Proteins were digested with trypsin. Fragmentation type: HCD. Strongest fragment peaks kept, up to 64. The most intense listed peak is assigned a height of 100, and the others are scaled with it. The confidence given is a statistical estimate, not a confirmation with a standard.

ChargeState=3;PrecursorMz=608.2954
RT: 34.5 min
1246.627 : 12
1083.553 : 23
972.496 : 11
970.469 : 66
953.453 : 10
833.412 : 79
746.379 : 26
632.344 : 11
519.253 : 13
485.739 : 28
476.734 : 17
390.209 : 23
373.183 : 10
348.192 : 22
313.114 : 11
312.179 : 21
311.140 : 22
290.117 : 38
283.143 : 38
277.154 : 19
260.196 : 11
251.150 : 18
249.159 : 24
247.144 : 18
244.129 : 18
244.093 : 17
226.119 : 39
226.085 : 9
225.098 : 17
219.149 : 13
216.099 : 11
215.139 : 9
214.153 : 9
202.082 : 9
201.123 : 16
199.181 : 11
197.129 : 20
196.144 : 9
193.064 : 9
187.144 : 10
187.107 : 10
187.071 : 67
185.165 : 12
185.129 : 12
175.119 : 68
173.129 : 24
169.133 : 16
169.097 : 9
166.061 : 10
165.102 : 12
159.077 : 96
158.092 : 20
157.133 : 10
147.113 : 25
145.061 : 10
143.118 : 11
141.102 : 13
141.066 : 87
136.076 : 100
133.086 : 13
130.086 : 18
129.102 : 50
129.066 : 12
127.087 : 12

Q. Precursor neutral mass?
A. In daltons, 1821.864, from (m/z − 1.00728) × 3.

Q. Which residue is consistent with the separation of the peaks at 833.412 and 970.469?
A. Subtraction gives 137.057, which matches the residue mass of histidine (H) (137.059).

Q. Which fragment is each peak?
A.
175.119,y1
390.209,y3
519.253,y4
746.379,y6
833.412,y7
970.469,y8
485.739,y8++
1083.553,y9
1246.627,y10
187.071,b2
244.093,b3
158.092,y1-NH3
373.183,y3-NH3
953.453,y8-NH3
476.734,y8-H2O++
226.085,b3-H2O
313.114,b4-H2O
159.077,a2
216.099,a3
145.061,GS internal
169.097,SV-H2O internal
187.107,SV internal
202.082,SN internal
219.149,VF-CO internal
225.098,HS internal
226.119,GSV-H2O internal
244.129,GSV internal
247.144,VF internal
249.159,YI-CO internal
251.150,IH internal
277.154,YI internal
283.143,FY-CO internal
311.140,FY internal
136.076,imm Y

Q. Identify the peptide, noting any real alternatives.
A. GEGSVFYIHSNLESQR
Probability correct: 99%
Runners-up: none

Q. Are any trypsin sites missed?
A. No, none.

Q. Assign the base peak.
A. m/z 136.076 corresponds to imm Y, i.e. the immonium ion of tyrosine.